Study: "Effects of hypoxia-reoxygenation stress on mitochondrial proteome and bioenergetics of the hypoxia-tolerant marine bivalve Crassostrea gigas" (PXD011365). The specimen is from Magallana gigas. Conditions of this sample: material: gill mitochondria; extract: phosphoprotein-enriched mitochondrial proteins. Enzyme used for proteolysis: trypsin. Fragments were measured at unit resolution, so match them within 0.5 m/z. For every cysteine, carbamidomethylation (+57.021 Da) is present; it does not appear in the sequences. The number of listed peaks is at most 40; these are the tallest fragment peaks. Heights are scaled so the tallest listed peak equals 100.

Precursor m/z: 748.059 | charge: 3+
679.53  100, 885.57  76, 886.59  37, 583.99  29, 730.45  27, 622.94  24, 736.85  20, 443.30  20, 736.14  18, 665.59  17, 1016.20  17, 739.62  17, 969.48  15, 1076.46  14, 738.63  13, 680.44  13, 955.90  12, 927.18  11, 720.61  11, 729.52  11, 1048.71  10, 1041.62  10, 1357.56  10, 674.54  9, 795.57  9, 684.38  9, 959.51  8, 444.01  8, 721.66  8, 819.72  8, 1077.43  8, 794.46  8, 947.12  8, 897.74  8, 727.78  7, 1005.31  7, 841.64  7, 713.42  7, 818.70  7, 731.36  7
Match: GMEFLHTMEPAIPNLILTSK, 99%
Mods: none | Share of listed intensity explained: 54% | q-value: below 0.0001 | Observed mass: 2241.155 Da
Fragment ions: 674.54 y_6, 885.57 y_8, 443.30 y_8^2, 583.99 y_11^2, 1076.46 b_9, 622.94 b_11^2, 1357.56 b_12, 679.53 b_12^2, 727.78 b_13^2, 841.64 b_15^2, 1005.31 b_18^2, 1048.71 b_19^2, 886.59 y_8 13C, 1077.43 b_9 13C